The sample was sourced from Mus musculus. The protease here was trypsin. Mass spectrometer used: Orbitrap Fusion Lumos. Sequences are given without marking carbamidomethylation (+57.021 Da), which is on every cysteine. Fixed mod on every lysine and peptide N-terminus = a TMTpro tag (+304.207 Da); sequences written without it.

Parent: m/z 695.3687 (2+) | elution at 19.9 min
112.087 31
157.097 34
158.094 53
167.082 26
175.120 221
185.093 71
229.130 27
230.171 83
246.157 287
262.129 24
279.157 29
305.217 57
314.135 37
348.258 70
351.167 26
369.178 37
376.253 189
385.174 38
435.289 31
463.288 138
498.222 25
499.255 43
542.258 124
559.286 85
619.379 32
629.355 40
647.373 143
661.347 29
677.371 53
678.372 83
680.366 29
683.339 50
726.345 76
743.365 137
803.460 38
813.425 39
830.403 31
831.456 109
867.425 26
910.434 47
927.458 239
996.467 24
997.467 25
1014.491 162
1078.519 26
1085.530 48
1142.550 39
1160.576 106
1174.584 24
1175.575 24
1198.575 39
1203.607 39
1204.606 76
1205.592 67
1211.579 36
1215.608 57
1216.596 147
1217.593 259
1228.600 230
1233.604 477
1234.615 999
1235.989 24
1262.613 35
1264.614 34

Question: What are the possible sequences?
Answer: ASPSPSPSEAR, 99%

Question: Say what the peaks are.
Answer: 112.087 (R-NH3 immonium) | 158.094 (y1-NH3) | 175.120 (y1) | 229.130 (y2-NH3) | 246.157 (y2) | 305.217 (intact tag) | 314.135 (int. PSE) | 348.258 (a1) | 369.178 (int. SPSP) | 376.253 (b1) | 385.174 (int. PSEA) | 435.289 (a2) | 463.288 (b2) | 498.222 (int. PSPSE) | 542.258 (y5-NH3) | 559.286 (y5) | 619.379 (a4) | 629.355 (b4-H2O) | 647.373 (b4) | 726.345 (y7-NH3) | 743.365 (y7) | 803.460 (a6) | 830.403 (y8) | 831.456 (b6) | 910.434 (y9-NH3) | 927.458 (y9) | 997.467 (y10-NH3) | 1014.491 (y10)

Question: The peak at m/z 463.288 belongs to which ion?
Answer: What appears at m/z 463.288 is b2, namely the first 2 residues (AS), charge 1+.